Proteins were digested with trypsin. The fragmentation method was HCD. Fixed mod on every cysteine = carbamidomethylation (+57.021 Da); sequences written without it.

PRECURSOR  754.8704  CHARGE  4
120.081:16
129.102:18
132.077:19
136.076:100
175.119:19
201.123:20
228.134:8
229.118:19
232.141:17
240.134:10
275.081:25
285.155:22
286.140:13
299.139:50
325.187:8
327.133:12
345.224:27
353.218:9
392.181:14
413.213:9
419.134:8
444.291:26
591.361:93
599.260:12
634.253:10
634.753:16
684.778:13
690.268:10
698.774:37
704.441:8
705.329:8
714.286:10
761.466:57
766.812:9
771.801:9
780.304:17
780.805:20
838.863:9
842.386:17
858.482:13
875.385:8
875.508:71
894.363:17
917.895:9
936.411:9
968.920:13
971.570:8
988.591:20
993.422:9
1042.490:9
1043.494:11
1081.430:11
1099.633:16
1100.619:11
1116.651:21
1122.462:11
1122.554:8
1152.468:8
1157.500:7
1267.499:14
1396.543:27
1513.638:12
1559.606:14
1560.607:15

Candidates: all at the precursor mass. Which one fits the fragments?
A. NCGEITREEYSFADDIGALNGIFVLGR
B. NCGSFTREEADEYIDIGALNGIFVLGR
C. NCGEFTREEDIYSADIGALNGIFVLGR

The peptide is NCGSFTREEADEYIDIGALNGIFVLGR (B).

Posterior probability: 99%
Marked peaks: {"120.081": "imm. F", "136.076": "imm. Y", "175.119": "y1", "201.123": "internal-ID-CO", "228.134": "internal-LN", "229.118": "internal-ID", "232.141": "y2", "275.081": "b2", "285.155": "internal-LNG", "286.140": "internal-DIG", "345.224": "y3", "392.181": "internal-YID", "419.134": "b4", "444.291": "y4", "591.361": "y5", "634.253": "b11++", "690.268": "b12-NH3++", "698.774": "b12++", "704.441": "y6", "761.466": "y7", "780.304": "b13++", "780.805": "b13++ 13C", "858.482": "y8-NH3", "875.508": "y8", "894.363": "b15++", "971.570": "y9-NH3", "988.591": "y9", "1081.430": "b9", "1099.633": "y11-NH3", "1116.651": "y11", "1152.468": "b10", "1267.499": "b11", "1396.543": "b12", "1559.606": "b13", "1560.607": "b13 13C"}